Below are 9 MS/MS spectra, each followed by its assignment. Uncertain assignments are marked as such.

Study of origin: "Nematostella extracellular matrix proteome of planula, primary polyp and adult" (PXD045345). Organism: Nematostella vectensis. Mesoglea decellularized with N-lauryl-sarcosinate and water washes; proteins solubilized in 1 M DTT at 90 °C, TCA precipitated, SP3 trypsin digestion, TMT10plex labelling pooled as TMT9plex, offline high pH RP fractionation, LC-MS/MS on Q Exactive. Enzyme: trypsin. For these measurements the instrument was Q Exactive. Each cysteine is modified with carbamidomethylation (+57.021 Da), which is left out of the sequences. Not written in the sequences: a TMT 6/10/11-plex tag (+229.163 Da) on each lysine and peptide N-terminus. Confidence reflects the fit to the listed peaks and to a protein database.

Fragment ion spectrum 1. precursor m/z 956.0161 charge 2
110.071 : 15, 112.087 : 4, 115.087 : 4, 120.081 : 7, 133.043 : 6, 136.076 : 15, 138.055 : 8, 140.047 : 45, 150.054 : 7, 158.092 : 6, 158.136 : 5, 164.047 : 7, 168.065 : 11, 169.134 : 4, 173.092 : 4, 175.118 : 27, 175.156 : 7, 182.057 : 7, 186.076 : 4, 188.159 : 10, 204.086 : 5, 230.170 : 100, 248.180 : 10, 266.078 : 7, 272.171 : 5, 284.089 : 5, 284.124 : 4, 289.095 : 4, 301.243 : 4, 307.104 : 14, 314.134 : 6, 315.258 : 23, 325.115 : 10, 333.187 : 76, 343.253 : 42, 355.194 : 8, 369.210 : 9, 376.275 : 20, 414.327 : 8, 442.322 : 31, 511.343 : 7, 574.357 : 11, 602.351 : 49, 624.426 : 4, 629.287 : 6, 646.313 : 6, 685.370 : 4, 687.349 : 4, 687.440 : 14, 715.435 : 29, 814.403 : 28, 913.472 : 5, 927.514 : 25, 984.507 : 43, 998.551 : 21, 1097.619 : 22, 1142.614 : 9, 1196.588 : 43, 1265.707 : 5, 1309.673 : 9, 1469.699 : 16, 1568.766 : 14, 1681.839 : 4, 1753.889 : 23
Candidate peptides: {"LVCLPDAVPAPTDGTR": 0.99}
PTMs: only the fixed ones | Precursor neutral mass: 1910.018 Da | Peptide ends: one end was not made by the enzyme | Order taken from the database: P5-D6, P9-A10, P11-D13, G14-T15
Interpreted peaks: 175.118 = y1 | 333.187 = y3 | 646.313 = y6 | 814.403 = y8 | 913.472 = y9 | 984.507 = y10 | 1196.588 = y12 | 1309.673 = y13 | 1469.699 = y14 | 1568.766 = y15 | 343.253 = b1 | 442.322 = b2 | 602.351 = b3 | 715.435 = b4 | 927.514 = b6 | 998.551 = b7 | 1097.619 = b8 | 1265.707 = b10 | 158.092 = y1-NH3 | 629.287 = y6-NH3 | 315.258 = a1 | 414.327 = a2 | 574.357 = a3 | 687.440 = a4 | 284.124 = int(PDA) | 314.134 = int(PTD) | 112.087 = immonium R-NH3 | 133.043 = immonium C(cam) | 230.170 = intact tag

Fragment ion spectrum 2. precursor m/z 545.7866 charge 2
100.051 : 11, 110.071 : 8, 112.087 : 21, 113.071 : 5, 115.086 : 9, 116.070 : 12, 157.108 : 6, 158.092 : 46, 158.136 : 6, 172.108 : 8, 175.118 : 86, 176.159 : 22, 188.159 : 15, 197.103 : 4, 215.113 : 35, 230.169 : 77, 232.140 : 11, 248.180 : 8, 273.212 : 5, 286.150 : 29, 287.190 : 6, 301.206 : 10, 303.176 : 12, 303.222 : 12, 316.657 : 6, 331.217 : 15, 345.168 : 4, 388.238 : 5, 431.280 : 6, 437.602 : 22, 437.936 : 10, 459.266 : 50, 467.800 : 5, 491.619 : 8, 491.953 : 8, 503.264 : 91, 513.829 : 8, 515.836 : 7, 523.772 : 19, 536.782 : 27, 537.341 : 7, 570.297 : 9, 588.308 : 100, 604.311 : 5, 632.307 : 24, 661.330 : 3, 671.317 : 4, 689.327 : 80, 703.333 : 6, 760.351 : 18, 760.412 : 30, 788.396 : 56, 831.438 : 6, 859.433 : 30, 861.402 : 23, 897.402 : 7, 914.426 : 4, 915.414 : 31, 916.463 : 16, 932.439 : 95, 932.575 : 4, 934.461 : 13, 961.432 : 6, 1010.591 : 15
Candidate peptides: {"TGDQ[Deamidated]GVAGR": 0.99}
PTMs: deamidation on Q4 | Precursor neutral mass: 1089.559 Da | Order taken from the database: none
Interpreted peaks: 175.118 = y1 | 232.140 = y2 | 303.176 = y3 | 459.266 = y5 | 588.308 = y6 | 703.333 = y7 | 760.351 = y8 | 331.217 = b1 | 388.238 = b2 | 503.264 = b3 | 632.307 = b4 | 689.327 = b5 | 788.396 = b6 | 859.433 = b7 | 916.463 = b8 | 157.108 = y1-H2O | 158.092 = y1-NH3 | 215.113 = y2-NH3 | 286.150 = y3-NH3 | 671.317 = b5-H2O | 303.222 = a1 | 604.311 = a4 | 661.330 = a5 | 831.438 = a7 | 536.782 = precursor-H2O 2+ | 112.087 = immonium R-NH3 | 230.169 = intact tag

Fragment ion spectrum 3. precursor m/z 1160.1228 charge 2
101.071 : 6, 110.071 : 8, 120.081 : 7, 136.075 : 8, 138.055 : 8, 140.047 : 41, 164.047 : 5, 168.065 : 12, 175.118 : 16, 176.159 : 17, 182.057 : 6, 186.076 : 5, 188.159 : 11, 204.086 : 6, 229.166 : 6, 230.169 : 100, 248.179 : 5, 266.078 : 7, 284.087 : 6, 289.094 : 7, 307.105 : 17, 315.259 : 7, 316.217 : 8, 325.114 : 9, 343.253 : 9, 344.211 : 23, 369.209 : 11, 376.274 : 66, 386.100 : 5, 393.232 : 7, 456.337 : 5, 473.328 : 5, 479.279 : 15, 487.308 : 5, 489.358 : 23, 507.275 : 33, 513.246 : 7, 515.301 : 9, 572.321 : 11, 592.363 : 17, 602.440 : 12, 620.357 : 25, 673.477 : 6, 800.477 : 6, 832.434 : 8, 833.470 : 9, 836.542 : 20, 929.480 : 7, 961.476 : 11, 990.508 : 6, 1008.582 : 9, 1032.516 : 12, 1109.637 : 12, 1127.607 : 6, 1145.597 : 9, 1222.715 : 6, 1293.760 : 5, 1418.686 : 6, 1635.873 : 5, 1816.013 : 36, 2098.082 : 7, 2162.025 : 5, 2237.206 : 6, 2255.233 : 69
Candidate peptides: {"NYIM[Oxidation]EEAITGDYALIK with an M+1 precursor": 0.99}
PTMs: oxidation on M4 | Precursor neutral mass: 2318.231 Da (M+1 peak) | Order taken from the database: M4-E6, G10-D11
Interpreted peaks: 376.274 = y1 | 489.358 = y2 | 602.440 = y3 | 673.477 = y4 | 836.542 = y5 | 1008.582 = y7 | 1109.637 = y8 | 1222.715 = y9 | 1293.760 = y10 | 344.211 = b1 | 507.275 = b2 | 620.357 = b3 | 832.434 = b5-CH4SO | 961.476 = b6-CH4SO | 1032.516 = b7-CH4SO | 1145.597 = b8-CH4SO | 1418.686 = b11-CH4SO | 316.217 = a1 | 479.279 = a2 | 592.363 = a3 | 136.075 = immonium Y | 230.169 = intact tag

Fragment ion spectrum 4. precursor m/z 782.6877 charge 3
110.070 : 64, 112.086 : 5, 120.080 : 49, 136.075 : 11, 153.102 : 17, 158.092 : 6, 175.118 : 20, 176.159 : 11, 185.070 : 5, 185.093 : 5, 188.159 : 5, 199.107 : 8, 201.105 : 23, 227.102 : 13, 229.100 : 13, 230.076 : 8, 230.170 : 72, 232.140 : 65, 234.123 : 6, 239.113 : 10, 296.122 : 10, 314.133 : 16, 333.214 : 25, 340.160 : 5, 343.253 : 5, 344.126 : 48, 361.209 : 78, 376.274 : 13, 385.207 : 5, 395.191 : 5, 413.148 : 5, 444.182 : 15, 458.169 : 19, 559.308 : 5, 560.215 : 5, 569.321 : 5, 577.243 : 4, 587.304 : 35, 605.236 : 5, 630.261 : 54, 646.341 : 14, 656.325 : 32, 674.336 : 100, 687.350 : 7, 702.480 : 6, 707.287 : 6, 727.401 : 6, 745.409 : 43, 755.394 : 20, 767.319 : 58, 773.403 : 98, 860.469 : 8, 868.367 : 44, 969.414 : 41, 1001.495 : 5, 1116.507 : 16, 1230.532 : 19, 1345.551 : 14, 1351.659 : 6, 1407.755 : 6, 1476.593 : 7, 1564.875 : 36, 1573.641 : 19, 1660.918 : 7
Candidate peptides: {"MPESVPMDNFTTHWN[Ammonia-loss]DGR": 0.75}
Precursor neutral mass: 2345.041 Da
Interpreted peaks: 175.118 = y1 | 232.140 = y2 | 444.182 = y4 | 630.261 = y5 | 767.319 = y6 | 868.367 = y7 | 969.414 = y8 | 1230.532 = y10 | 1345.551 = y11 | 1476.593 = y12 | 1573.641 = y13 | 361.209 = b1 | 587.304 = b3 | 674.336 = b4 | 773.403 = b5 | 1001.495 = b7 | 158.092 = y1-NH3 | 656.325 = b4-H2O | 755.394 = b5-H2O | 333.214 = a1 | 559.308 = a3 | 646.341 = a4 | 745.409 = a5 | 199.107 = int(PE-CO) | 201.105 = int(PM-CO) | 227.102 = int(PE) | 229.100 = int(PM) | 230.076 = int(DN) | 239.113 = int(TH) | 296.122 = int(PES-H2O) | 314.133 = int(PES) | 340.160 = int(TTH) | 344.126 = int(PMD) | 458.169 = int(PMDN) | 605.236 = int(PMDNF) | 110.070 = immonium H | 112.086 = immonium R-NH3 | 120.080 = immonium F | 230.170 = intact tag

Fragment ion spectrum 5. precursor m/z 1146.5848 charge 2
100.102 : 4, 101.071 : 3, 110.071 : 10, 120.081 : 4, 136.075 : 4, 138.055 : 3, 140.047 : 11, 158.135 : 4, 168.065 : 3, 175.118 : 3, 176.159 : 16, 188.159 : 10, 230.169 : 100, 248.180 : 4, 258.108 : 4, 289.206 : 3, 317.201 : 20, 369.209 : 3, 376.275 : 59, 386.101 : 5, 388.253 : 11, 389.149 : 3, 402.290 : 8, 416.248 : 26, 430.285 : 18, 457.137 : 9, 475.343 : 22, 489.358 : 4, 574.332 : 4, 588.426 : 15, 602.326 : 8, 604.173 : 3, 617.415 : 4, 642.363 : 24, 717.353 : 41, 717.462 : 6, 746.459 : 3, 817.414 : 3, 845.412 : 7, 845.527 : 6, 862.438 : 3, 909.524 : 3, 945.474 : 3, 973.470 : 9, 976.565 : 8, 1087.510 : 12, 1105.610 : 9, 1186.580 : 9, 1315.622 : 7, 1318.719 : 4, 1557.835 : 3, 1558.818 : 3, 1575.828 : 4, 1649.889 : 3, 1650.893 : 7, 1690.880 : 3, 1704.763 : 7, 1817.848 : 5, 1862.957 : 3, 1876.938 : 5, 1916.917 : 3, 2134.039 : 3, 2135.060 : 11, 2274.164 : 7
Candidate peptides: {"WWDQQNVEMQEIVK with an M+1 precursor": 0.85}
PTMs: only the fixed ones | Precursor neutral mass: 2291.155 Da (M+1 peak) | Order taken from the database: none
Interpreted peaks: 376.275 = y1 | 475.343 = y2 | 588.426 = y3 | 717.462 = y4 | 845.527 = y5 | 976.565 = y6 | 1105.610 = y7 | 1318.719 = y9 | 416.248 = b1 | 602.326 = b2 | 717.353 = b3 | 845.412 = b4 | 973.470 = b5 | 1087.510 = b6 | 1186.580 = b7 | 1315.622 = b8 | 388.253 = a1 | 574.332 = a2 | 817.414 = a4 | 945.474 = a5 | 258.108 = int(QE) | 389.149 = int(EMQ) | 101.071 = immonium Q | 230.169 = intact tag

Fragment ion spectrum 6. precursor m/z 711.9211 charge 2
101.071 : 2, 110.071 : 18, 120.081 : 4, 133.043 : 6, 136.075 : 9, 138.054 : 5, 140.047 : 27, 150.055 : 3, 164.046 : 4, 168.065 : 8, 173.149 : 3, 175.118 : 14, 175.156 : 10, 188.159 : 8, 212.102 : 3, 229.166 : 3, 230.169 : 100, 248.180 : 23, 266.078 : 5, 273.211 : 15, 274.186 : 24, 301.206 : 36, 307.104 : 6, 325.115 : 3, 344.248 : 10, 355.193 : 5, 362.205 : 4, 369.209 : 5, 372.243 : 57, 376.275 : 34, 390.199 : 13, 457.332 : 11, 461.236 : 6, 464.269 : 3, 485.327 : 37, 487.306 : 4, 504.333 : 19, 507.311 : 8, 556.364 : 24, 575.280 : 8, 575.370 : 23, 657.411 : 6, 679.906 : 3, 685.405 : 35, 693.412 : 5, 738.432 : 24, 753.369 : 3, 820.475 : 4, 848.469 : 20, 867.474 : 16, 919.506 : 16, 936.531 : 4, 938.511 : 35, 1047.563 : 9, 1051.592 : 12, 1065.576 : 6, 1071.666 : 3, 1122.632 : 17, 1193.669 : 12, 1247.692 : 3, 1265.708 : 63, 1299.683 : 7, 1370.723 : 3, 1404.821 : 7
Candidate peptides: {"AAIAEYAQK": 0.99}
PTMs: only the fixed ones | Precursor neutral mass: 1421.828 Da | Peptide ends: one end was not made by the enzyme | Order taken from the database: none
Interpreted peaks: 376.275 = y1 | 504.333 = y2 | 575.370 = y3 | 738.432 = y4 | 867.474 = y5 | 938.511 = y6 | 1051.592 = y7 | 1122.632 = y8 | 301.206 = b1 | 372.243 = b2 | 485.327 = b3 | 556.364 = b4 | 685.405 = b5 | 848.469 = b6 | 919.506 = b7 | 1047.563 = b8 | 487.306 = y2-NH3 | 273.211 = a1 | 344.248 = a2 | 457.332 = a3 | 657.411 = a5 | 820.475 = a6 | 101.071 = immonium Q | 136.075 = immonium Y | 230.169 = intact tag

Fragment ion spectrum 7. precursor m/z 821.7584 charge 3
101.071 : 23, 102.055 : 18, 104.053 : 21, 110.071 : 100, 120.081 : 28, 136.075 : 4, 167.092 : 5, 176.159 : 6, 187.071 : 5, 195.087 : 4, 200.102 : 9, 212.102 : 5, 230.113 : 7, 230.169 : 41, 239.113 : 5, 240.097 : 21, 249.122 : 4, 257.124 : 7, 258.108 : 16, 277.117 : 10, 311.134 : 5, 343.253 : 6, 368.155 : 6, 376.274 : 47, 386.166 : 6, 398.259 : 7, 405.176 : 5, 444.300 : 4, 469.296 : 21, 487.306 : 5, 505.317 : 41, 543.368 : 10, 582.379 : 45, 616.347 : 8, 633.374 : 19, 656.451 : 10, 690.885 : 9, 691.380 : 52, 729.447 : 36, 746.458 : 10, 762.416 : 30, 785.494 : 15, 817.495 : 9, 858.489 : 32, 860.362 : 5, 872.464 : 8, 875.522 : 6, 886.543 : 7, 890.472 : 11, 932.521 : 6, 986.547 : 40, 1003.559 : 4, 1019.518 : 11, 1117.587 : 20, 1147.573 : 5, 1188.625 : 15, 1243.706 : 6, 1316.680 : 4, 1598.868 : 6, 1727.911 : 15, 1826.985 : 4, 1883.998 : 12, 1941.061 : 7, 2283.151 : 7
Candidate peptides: {"PAAIFEQMAQQEQAGEEK": 0.99}
PTMs: only the fixed ones | Precursor neutral mass: 2462.253 Da | Order taken from the database: P1-A2, G15-E16
Interpreted peaks: 376.274 = y1 | 505.317 = y2 | 691.380 = y4 | 762.416 = y5 | 890.472 = y6 | 1019.518 = y7 | 1147.573 = y8 | 398.259 = b2 | 469.296 = b3 | 582.379 = b4 | 729.447 = b5 | 858.489 = b6 | 986.547 = b7 | 1117.587 = b8 | 1188.625 = b9 | 1316.680 = b10 | 487.306 = y2-H2O | 616.347 = y3-H2O | 872.464 = y6-H2O | 187.071 = int(GE) | 200.102 = int(AQ) | 230.113 = int(EQ-CO) | 240.097 = int(EQ-H2O) | 249.122 = int(FE-CO) | 257.124 = int(QQ) | 258.108 = int(EQ) | 277.117 = int(FE) | 368.155 = int(QQE-H2O) | 386.166 = int(QQE) | 405.176 = int(FEQ) | 101.071 = immonium Q | 102.055 = immonium E | 104.053 = immonium M | 120.081 = immonium F | 230.169 = intact tag

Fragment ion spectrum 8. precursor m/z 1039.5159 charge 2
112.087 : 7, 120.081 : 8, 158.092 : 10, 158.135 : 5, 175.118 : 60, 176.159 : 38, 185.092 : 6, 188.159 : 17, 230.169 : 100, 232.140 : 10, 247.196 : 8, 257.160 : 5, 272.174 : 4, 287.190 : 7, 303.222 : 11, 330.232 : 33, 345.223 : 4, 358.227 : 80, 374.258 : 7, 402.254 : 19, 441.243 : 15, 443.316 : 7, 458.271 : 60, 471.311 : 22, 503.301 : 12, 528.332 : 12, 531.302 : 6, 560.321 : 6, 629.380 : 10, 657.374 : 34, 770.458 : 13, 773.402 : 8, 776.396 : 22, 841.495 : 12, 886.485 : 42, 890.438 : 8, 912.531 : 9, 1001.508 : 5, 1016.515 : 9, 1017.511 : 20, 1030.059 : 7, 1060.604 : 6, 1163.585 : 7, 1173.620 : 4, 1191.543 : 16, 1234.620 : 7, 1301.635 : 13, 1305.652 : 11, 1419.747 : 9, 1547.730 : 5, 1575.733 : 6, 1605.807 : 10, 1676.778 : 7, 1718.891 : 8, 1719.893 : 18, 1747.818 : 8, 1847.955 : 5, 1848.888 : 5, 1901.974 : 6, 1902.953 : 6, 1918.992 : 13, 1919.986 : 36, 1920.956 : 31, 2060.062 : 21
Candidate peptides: {"TATGTDNWDLGGQWIGR with an M+1 precursor": 0.99}
PTMs: only the fixed ones | Precursor neutral mass: 2077.017 Da (M+1 peak) | Order taken from the database: T1-A2, T5-D6, G11-Q13
Interpreted peaks: 175.118 = y1 | 232.140 = y2 | 345.223 = y3 | 531.302 = y4 | 773.402 = y7 | 886.485 = y8 | 1001.508 = y9 | 1301.635 = y11 | 402.254 = b2 | 503.301 = b3 | 560.321 = b4 | 776.396 = b6 | 890.438 = b7 | 1191.543 = b9 | 158.092 = y1-NH3 | 303.222 = a1 | 374.258 = a2 | 112.087 = immonium R-NH3 | 230.169 = intact tag

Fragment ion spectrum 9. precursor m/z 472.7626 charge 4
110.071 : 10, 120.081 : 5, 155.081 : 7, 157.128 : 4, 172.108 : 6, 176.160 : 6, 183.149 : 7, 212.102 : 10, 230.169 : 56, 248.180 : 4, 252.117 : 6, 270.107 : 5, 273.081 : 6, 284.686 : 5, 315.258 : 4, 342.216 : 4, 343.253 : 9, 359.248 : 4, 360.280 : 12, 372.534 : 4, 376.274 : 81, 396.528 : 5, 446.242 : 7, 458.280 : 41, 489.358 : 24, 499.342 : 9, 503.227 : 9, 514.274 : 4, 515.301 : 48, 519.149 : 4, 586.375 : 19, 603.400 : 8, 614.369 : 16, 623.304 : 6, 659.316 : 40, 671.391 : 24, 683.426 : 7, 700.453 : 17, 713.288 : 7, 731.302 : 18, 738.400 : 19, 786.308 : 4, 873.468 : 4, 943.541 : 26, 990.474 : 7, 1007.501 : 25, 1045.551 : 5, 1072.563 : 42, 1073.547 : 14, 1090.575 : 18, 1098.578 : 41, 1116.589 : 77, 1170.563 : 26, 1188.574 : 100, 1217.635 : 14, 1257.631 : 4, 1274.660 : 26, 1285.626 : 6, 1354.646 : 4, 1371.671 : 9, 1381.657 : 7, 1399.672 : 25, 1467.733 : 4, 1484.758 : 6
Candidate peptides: {"IDGVGPIPGDPNLK plus a calcium ion in place of two protons (+37.947 Da), site not determined": 0.90}
Precursor neutral mass: 1887.021 Da
Interpreted peaks: 376.274 = y1 | 489.358 = y2 | 603.400 = y3 | 700.453 = y4 | 1007.501 = y7 | 1217.635 = y9 | 1274.660 = y10 | 343.253 = b1 | 458.280 = b2 | 515.301 = b3 | 614.369 = b4 | 671.391 = b5 | 1188.574 = b10 | 1285.626 = b11 | 1399.672 = b12 | 359.248 = y1-NH3 | 586.375 = y3-NH3 | 683.426 = y4-NH3 | 342.216 = y4-NH3 2+ | 990.474 = y7-NH3 | 1257.631 = y10-NH3 | 1170.563 = b10-H2O | 1381.657 = b12-H2O | 315.258 = a1 | 1371.671 = a12 | 155.081 = int(GP) | 212.102 = int(PN) | 519.149 = int(PGD[Cation:Ca]PN) | 230.169 = intact tag